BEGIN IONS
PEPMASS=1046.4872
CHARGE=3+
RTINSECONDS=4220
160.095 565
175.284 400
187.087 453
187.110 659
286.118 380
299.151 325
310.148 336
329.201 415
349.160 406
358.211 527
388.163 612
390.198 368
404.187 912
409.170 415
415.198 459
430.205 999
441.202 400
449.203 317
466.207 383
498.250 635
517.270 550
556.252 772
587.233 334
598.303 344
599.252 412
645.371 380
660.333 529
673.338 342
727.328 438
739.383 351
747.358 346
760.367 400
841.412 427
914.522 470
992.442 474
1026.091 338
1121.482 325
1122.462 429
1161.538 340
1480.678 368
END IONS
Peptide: SVWGGSVGSAGLAGMGGVQTEKETMQDLNDR, probability 90%
Calculated mass: 3136.4554 Da
Explained intensity: 30%
Bond coverage: 8 of 30
Protein match: Keratin, type I cytoskeletal 18 (Krt18, Q5BJY9)
Protein positions: 52-82
Species: Rattus norvegicus
Residues the ladder does not order: S1-V2, W3-G4, G5-V7, G8-K22, T24-M25, Q26-D27, N29-R31
Ion assignments: 187.11 is b_2 | 404.19 is y_3 | 430.21 is b_4 | 517.27 is y_4 | 556.25 is b_6-H2O | 673.34 is b_7 | 760.37 is y_6 | 992.44 is y_8 | 1121.48 is y_9

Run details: Sample: Rattus norvegicus. The sample: strain: Sprague-Dawley; material: liver tissue. Proteins were proteolysed with trypsin. Measurements were performed with impact II as the instrument.